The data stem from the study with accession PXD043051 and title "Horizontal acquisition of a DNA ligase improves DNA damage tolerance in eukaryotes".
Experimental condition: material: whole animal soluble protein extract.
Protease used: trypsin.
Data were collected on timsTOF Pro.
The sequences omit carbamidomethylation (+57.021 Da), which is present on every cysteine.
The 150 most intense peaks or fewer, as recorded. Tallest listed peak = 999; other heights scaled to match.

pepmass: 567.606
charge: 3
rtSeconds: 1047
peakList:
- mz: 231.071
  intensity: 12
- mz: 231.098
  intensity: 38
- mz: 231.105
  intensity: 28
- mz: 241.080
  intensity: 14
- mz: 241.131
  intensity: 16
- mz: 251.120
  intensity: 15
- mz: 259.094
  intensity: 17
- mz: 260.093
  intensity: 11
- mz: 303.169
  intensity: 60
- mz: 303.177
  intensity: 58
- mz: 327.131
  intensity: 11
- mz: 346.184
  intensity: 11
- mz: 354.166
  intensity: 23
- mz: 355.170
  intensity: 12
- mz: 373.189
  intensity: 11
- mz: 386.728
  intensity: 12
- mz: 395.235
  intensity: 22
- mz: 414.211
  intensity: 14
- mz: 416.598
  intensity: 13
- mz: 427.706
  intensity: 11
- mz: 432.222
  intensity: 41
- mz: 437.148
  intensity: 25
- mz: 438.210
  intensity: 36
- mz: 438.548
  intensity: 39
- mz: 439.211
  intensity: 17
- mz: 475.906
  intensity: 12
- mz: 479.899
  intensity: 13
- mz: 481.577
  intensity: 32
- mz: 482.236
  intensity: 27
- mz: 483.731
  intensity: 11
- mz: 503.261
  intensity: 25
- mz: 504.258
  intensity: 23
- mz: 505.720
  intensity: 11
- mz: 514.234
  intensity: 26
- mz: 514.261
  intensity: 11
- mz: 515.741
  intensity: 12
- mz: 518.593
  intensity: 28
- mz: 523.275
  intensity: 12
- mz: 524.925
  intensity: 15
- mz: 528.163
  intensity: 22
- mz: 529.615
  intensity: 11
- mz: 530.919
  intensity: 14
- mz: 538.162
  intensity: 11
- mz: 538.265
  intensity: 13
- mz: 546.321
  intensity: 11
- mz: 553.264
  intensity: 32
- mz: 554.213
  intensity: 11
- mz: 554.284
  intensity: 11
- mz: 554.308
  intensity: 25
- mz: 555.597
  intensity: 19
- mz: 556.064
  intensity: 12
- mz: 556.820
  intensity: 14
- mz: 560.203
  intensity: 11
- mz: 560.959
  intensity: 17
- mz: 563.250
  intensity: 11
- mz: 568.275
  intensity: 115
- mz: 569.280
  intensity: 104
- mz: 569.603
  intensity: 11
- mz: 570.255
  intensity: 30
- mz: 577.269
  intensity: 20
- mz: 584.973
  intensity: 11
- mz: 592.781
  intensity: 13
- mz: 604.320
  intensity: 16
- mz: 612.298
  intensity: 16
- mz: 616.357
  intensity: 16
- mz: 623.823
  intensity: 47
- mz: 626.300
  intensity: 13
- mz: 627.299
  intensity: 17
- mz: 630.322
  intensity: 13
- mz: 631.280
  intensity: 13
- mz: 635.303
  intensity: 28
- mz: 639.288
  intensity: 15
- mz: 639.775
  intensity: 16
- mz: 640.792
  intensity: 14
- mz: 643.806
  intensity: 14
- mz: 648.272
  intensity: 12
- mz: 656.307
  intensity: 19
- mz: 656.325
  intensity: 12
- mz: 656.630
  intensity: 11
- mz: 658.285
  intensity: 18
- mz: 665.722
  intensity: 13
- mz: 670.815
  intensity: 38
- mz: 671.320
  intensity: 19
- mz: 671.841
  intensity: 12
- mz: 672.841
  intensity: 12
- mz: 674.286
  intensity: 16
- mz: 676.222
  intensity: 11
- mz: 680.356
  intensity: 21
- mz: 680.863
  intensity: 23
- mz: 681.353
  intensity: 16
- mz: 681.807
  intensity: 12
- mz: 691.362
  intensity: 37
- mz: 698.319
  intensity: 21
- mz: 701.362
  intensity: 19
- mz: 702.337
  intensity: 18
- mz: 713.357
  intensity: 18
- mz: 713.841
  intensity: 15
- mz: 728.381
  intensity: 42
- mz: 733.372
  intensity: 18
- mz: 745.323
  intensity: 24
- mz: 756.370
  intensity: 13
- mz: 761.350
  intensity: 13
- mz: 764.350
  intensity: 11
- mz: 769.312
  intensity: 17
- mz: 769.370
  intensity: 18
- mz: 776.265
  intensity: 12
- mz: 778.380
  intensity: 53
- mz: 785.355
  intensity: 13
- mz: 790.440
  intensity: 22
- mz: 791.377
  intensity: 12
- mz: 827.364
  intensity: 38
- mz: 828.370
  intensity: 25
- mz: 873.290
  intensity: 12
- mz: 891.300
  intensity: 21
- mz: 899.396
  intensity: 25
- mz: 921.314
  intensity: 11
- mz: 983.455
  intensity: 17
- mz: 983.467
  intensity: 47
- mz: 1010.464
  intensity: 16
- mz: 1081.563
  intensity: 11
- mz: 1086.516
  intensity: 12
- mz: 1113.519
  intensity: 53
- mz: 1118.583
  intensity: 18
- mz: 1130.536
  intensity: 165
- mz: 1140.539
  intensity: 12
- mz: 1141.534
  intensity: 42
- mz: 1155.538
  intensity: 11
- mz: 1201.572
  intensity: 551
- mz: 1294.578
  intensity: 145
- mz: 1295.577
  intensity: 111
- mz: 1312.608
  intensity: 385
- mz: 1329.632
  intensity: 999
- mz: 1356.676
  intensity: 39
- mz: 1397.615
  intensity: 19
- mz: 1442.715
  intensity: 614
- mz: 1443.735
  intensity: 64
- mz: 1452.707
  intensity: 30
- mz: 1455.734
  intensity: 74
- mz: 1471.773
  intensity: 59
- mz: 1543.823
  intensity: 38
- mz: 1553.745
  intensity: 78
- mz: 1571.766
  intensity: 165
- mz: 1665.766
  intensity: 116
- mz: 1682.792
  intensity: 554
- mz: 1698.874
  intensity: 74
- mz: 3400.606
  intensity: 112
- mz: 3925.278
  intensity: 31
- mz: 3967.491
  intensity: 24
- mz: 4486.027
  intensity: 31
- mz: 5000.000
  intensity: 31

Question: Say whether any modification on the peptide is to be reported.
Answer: No modifications to list.

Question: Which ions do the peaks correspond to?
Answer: 303.177 is y2 +QR, 432.222 is y3 +E, 698.319 is y5 +EH, 827.364 is y6 +E, 983.467 is y7 +R, 1130.536 is y8 +F, 1201.572 is y9 +A, 1329.632 is y10 +Q, 1442.715 is y11 +I, 481.577 is y11+++, 1571.766 is y12 +E, 259.094 is b2 +EE, 635.303 is b10++, 414.211 is y3-H2O, 1113.519 is y8-NH3, 592.781 is y9-NH3++, 1312.608 is y10-NH3, 656.307 is y10-H2O++, 1553.745 is y12-H2O, 241.080 is b2-H2O, 354.166 is b3-H2O, 553.264 is b5-H2O, 626.300 is b10-H2O++, 231.098 is a2, 504.258 is int. AFRE, 355.170 is b3-H2O isotope, 828.370 is y6 isotope

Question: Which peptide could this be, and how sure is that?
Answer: EEIQAFREEHEQR (almost certain)